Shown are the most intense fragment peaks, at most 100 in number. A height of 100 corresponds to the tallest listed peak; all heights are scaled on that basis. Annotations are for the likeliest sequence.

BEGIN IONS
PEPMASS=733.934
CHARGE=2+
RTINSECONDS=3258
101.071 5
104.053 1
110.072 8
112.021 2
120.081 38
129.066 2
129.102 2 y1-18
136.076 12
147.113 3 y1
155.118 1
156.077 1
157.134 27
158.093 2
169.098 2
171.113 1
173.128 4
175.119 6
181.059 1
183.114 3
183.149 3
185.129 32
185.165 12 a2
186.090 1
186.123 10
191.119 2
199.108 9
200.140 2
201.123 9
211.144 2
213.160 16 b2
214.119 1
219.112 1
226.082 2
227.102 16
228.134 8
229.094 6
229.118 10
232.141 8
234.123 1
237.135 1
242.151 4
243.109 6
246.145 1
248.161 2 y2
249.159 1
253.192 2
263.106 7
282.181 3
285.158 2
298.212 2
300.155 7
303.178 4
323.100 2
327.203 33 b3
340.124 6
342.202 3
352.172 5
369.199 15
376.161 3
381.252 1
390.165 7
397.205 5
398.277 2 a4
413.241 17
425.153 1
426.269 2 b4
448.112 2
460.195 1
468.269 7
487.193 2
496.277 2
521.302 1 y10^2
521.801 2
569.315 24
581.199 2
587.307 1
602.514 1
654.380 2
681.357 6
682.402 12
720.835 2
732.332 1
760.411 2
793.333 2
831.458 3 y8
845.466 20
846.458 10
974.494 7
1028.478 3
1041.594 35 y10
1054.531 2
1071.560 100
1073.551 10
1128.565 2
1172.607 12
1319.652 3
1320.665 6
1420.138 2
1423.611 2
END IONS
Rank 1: VLNVPLADVNAITK (99%)
Mods: none
Calculated mass: 1465.8504 Da
Backbone bonds with an ion: 6 of 13
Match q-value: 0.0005
From protein: DNA polymerase III subunit alpha (dnaE, S5ZTB4)
Observed mass: 1465.853 Da
Stretches of unproven order: V1-L2, P5-L6, A7-I12
Probably co-isolated: LAIDIQNNFTPEYITVHGR [z=3] - 175.119 = y1; 185.129 = b2; 232.141 = y2; 298.212 = b3; 369.199 = y3; 413.241 = b4; 468.269 = y4; 569.315 = y5; 654.380 = b6; 682.402 = y6; 845.466 = y7; 1071.560 = y9; 1172.607 = y10

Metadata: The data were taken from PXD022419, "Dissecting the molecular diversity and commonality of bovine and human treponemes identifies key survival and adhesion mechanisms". The protease used was trypsin. These spectra were measured on Q Exactive.